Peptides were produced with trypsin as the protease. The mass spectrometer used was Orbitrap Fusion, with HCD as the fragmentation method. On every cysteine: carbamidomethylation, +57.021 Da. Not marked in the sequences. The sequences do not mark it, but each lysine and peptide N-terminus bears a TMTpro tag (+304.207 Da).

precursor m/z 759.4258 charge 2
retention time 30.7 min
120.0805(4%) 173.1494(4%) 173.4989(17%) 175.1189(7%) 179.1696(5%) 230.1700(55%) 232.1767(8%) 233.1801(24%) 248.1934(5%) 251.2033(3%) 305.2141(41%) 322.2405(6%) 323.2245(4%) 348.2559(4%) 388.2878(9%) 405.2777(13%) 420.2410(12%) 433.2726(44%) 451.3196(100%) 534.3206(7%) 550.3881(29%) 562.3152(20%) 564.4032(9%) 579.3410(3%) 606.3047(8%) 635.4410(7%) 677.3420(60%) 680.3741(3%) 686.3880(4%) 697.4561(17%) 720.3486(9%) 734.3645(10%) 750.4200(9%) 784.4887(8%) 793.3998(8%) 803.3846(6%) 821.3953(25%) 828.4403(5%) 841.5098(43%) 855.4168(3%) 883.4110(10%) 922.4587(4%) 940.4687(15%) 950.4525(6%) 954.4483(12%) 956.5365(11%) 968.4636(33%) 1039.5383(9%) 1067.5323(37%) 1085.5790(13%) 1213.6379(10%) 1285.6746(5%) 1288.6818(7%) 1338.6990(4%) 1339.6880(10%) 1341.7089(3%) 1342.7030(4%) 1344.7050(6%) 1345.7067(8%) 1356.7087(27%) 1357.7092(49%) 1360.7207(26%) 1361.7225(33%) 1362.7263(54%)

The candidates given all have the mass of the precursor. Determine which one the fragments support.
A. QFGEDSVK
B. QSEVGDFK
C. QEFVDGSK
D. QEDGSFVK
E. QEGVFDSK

QEDGSFVK (D).

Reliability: 99%
Peak labels:
ion	m/z
imm. F	120.0805
tag ion	305.2141
a1	405.2777
b1	433.2726
y1	451.3196
a2	534.3206
y2	550.3881
b2	562.3152
b3	677.3420
y3	697.4561
b4	734.3645
p-H2O(2+)	750.4200
y4	784.4887
a5	793.3998
b5-H2O	803.3846
b5	821.3953
y5	841.5098
a6	940.4687
b6-H2O	950.4525
y6	956.5365
b6	968.4636
a7	1039.5383
b7	1067.5323
y7	1085.5790